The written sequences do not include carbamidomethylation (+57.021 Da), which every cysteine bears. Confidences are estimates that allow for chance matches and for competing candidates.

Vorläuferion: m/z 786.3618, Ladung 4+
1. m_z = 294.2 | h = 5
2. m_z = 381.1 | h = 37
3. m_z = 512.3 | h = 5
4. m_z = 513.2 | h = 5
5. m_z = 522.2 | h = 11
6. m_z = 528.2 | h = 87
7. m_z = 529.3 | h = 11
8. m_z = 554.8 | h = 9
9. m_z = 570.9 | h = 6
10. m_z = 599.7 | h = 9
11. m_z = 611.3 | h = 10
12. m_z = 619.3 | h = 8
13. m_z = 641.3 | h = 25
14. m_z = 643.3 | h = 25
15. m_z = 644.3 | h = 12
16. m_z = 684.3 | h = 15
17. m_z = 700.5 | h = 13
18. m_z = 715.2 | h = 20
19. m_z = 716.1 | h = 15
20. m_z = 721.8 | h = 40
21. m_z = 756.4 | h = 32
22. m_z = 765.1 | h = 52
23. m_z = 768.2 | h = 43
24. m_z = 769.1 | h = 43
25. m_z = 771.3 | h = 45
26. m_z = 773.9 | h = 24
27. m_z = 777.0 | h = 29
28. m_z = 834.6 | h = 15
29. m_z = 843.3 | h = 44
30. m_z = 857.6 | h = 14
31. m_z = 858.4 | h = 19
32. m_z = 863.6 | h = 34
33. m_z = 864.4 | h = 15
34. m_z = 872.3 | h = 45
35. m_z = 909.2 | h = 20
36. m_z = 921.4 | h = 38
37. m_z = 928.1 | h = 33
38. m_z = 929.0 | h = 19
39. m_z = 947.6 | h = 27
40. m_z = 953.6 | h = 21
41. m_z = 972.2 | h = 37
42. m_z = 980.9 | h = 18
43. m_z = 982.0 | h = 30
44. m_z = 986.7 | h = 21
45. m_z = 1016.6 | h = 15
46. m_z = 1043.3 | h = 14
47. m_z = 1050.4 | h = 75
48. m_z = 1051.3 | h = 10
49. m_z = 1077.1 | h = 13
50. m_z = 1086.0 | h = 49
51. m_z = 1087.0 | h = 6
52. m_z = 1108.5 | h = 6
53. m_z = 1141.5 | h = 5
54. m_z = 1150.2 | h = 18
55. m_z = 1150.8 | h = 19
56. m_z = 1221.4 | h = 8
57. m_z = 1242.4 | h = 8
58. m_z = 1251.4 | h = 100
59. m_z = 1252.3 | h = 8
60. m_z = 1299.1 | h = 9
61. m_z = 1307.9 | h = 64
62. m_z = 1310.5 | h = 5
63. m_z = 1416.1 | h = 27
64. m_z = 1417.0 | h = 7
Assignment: ALVLDCHYPEDEVGQEDEAESDIFSIR[+6.0201]
Confidence: near certain, 99%
Theoretical neutral mass: 3141.4180 Da; Error: +0.0 ppm; Intensity explained: 54%; Cleavages seen: 15 of 26; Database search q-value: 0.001; Organism: Homo sapiens; Precursor neutral mass: 3141.418 Da
Fragment annotation:
mz,ion
1251.4,b22^2+
528.2,y4
1050.4,b18^2+
1307.9,b23^2+
1086.0,y19^2+ or b19^2+
771.3,b13^2+
843.3,y7
721.8,b12^2+
381.1,y3
863.6,b15^2+
928.1,b16^2+
756.4,y6
1416.1,b25-18^2+
641.3,y5
953.6,y24^3+
986.7,y25^3+
1150.8,b20^2+
1043.3,y9
1077.1,b19-18^2+ or y19-18^2+
529.3,y4 iso1
522.2,y9^2+
599.7,b10^2+
1299.1,b23-18^2+
1242.4,b22-18^2+
512.3,b5
294.2,y2
1141.5,b20-18^2+

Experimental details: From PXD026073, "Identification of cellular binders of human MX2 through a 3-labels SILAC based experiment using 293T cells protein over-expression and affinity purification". Sample: Homo sapiens. The sample: strain: 293T; material: cell lysate; extract: streptavidin affinity purification. Digested with trypsin. Run on LTQ Orbitrap Velos. Low-resolution MS/MS; allow 0.5 m/z on fragment masses.